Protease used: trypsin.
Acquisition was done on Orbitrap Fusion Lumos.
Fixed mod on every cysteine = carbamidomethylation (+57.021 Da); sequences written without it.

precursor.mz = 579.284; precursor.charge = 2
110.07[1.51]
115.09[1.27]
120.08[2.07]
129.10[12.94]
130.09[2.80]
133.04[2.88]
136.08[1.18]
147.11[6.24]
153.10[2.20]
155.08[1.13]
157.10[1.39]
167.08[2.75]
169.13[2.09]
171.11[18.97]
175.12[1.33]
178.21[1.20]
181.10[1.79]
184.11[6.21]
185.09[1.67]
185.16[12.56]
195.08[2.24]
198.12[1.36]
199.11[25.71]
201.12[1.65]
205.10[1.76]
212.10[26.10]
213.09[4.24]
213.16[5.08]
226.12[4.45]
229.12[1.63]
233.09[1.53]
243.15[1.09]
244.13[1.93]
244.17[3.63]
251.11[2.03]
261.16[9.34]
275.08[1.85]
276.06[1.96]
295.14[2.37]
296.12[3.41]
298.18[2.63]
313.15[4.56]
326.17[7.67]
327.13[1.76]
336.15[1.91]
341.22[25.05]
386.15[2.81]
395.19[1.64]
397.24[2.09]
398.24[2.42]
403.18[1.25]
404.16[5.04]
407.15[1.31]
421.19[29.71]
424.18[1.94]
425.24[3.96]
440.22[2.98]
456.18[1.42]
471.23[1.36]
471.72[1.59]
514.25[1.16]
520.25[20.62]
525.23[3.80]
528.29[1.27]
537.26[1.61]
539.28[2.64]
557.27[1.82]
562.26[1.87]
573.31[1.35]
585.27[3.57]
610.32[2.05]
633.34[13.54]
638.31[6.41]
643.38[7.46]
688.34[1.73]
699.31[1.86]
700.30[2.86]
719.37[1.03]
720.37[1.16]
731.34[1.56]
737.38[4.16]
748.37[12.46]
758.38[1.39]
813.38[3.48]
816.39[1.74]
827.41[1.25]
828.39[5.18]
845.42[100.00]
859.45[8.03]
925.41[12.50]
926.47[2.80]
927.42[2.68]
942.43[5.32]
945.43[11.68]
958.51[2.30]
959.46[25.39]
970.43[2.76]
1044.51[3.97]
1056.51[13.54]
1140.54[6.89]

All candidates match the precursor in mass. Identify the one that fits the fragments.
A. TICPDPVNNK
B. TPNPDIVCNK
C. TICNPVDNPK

Candidate B.

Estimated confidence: 0.99
Peak identities: y1-H2O at 129.10; y1-NH3 at 130.09; C(cam) immonium at 133.04; y1 at 147.11; a2 at 171.11; b2-H2O at 181.10; internal PN-CO at 184.11; internal PD-CO at 185.09; internal IV-CO at 185.16; b2 at 199.11; internal DI-CO at 201.12; internal PN at 212.10; internal PD at 213.09; internal IV at 213.16; internal DI at 229.12; y2-H2O at 243.15; y2-NH3 at 244.13; y2 at 261.16; internal CN at 275.08; b3-H2O at 295.14; b3-NH3 at 296.12; b3 at 313.15; internal PDI at 326.17; internal NPD at 327.13; y3-H2O at 403.18; y3-NH3 at 404.16; y3 at 421.19; internal PNPD at 424.18; internal PDIV at 425.24; internal NPDI at 440.22; y8-H2O^2 at 471.23; y8-NH3^2 at 471.72; y4 at 520.25; b5 at 525.23; internal PNPDI at 537.26; internal PDIVC at 585.27; a6 at 610.32; y5 at 633.34; b6 at 638.31; internal PDIVCN at 699.31; b7-H2O at 719.37; y6-NH3 at 731.34; b7 at 737.38; y6 at 748.37; y7-H2O at 827.41; y7-NH3 at 828.39; y7 at 845.42; y8-NH3 at 942.43; y8 at 959.46; y9 at 1056.51